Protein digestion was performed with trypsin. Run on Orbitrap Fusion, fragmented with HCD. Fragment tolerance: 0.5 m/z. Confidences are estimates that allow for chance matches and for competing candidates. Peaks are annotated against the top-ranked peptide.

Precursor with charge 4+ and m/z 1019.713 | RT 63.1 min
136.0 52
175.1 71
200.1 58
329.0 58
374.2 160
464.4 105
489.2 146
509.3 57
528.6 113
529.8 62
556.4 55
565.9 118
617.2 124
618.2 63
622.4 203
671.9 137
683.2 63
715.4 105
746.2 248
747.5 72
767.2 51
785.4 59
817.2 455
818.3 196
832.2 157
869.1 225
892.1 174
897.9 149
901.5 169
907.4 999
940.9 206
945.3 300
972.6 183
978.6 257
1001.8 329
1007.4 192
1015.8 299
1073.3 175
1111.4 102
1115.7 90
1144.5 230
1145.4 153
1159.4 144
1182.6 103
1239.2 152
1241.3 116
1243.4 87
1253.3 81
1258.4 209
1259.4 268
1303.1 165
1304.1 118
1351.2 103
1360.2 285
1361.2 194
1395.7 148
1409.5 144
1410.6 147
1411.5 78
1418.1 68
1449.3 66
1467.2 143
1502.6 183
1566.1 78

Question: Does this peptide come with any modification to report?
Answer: The answer is no.

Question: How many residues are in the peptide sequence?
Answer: It has 36 residues.

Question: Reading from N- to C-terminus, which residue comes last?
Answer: R, that is, arginine.

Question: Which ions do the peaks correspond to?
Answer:
y1 +R 175.1
y3 +AQ 374.2
y4 +D 489.2
y5 +Q 617.2
y6 +E 746.2
y7 +A 817.2
y8 +Q 945.3
y9 +Q 1073.3
y10 +A 1144.5
y29+++ 1115.7
b9++ 509.3
b10++ +L 565.9
b11 +L 1243.4
b11++ 622.4
b12++ +V 671.9
b13++ +S 715.4
b15++ +MC 832.2
b22++ 1239.2
b23++ +Q 1303.1
b23+++ 869.1
b24++ +N 1360.2
b24+++ 907.4
b25++ +V 1409.5
b27++ +NA 1502.6
b27+++ 1001.8
b28++ +Q 1566.1
y11-NH3 1241.3
y5 13C 618.2
y7 13C 818.3
y10 13C 1145.4

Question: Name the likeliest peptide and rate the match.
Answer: SDTSGHFERLLVSMCQGNRDENQNVNAQQAEQDAQR (99%)

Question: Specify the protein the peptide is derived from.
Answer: Annexin (anxa7.L, Q6DCF9), residues 345 to 380.

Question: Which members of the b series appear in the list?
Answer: b9, b10, b11, b12, b13, b15, b22, b23, b24, b25, b27 and b28.